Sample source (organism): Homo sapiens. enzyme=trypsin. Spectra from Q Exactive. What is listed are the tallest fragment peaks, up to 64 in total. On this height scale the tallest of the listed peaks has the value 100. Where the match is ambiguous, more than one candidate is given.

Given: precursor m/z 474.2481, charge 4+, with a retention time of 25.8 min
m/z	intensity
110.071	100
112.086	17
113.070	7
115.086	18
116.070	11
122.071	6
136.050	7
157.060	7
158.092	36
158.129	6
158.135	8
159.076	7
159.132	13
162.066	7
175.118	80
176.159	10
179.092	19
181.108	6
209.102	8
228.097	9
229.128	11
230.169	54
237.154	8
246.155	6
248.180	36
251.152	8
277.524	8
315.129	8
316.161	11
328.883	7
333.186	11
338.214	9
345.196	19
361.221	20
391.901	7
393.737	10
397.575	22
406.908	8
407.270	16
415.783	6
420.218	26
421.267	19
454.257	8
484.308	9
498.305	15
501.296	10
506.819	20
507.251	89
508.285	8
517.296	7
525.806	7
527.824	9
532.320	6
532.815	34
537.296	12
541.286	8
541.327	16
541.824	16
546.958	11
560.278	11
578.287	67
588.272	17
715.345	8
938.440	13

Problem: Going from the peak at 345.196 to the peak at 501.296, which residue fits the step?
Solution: It works out to 156.100, which fits arginine (R) (residue mass 156.101).

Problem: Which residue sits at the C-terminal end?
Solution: Arginine, R.

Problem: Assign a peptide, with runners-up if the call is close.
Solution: (tmt)-DRK(tmt)PGS(ph)HASSSAR
Conf.: 0.99

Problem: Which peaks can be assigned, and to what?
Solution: 110.07: H immonium | 112.09: R-NH3 immonium | 158.09: y(1)-NH3 | 159.08: internal AS | 175.12: y(1) | 181.11: internal HA-CO | 209.10: internal HA | 229.13: y(2)-NH3 | 230.17: cleaved tag | 246.16: y(2) | 251.15: b(2)^2 | 316.16: y(3)-NH3 | 333.19: y(3) | 338.21: b(5)^3 | 345.20: b(1) | 420.22: y(4) | 421.27: b(3)-NH3^2 | 498.31: b(5)-NH3^2 | 501.30: b(2) | 506.82: b(5)^2 | 507.25: y(5) | 541.33: b(6)-H3PO4^2 | 560.28: y(6)-H2O | 578.29: y(6) | 715.35: y(7) | 938.44: y(10)-H3PO4

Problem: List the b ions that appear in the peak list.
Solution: b1, b2 and b5.

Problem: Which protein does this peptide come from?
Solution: Splicing factor, arginine/serine-rich 19 (SCAF1, Q9H7N4), residues 559 to 571.

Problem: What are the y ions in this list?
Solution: y1, y2, y3, y4, y5, y6 and y7.